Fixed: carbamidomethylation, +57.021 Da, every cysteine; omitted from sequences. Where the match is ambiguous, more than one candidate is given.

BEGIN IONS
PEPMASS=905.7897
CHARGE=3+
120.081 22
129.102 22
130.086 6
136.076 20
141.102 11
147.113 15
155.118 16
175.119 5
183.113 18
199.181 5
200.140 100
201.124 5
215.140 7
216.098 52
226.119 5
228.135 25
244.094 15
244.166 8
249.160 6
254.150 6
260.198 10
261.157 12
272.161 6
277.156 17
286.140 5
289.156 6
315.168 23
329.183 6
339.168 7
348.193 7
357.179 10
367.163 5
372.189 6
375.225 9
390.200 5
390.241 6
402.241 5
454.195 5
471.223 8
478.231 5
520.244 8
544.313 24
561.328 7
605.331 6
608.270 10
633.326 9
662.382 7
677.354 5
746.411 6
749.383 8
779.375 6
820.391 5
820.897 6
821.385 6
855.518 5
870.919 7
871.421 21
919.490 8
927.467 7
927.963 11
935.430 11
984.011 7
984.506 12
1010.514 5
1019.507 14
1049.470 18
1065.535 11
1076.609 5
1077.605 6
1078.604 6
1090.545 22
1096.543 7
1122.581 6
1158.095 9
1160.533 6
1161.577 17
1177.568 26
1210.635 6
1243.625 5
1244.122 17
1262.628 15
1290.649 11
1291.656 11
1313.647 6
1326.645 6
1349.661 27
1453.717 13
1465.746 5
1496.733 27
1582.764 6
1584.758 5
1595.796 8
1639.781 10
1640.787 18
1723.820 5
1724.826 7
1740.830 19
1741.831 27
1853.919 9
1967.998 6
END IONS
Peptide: no reliable match

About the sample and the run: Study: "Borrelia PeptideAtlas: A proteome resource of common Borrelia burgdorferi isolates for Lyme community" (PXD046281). The sample is from Borreliella burgdorferi. Conditions of this sample: run type: fraction series; strain: B31-5A4; extract: total proteome, high pH reversed-phase fractionation; fraction: fraction 12.